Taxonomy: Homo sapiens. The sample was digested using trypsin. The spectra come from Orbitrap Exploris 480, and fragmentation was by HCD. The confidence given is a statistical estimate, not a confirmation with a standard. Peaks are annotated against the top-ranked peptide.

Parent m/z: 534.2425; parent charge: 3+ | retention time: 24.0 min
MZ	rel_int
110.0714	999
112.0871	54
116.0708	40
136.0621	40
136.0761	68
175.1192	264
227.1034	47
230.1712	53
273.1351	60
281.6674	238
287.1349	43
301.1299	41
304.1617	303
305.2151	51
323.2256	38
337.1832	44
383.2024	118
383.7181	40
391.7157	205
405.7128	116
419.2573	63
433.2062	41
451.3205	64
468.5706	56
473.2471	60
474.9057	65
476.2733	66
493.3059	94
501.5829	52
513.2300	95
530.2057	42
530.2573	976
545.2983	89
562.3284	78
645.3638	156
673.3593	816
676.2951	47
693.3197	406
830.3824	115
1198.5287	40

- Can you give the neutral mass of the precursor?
  By the relation M = (m/z − 1.00728) × 3, M is 1599.706 Da.

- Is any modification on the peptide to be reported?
  Yes, this peptide has a TMTpro tag on the N-terminus and phosphorylation on S4.

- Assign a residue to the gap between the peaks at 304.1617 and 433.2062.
  With a residue mass of 129.0426, glutamate (E) matches the gap of 129.0445.

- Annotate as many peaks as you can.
  110.0714 immonium H | 112.0871 immonium R-NH3 | 136.0761 immonium Y | 175.1192 y1 | 227.1034 internal-PE | 273.1351 internal-HY-CO | 287.1349 y2-NH3 | 301.1299 internal-HY | 304.1617 y2 | 305.2151 tag ion | 405.7128 b6-H3PO4++ | 419.2573 b2 | 433.2062 y3 | 501.5829 prec-H3PO4+++ | 513.2300 y4-NH3 | 530.2573 y4 | 545.2983 b4-H3PO4 | 673.3593 b5-H3PO4 | 676.2951 y5-NH3 | 693.3197 y5 | 830.3824 y6

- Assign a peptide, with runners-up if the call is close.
  [TMTpro]-GGGS[Phospho]QHYPEER
Posterior probability: 0.99
Also possible: none found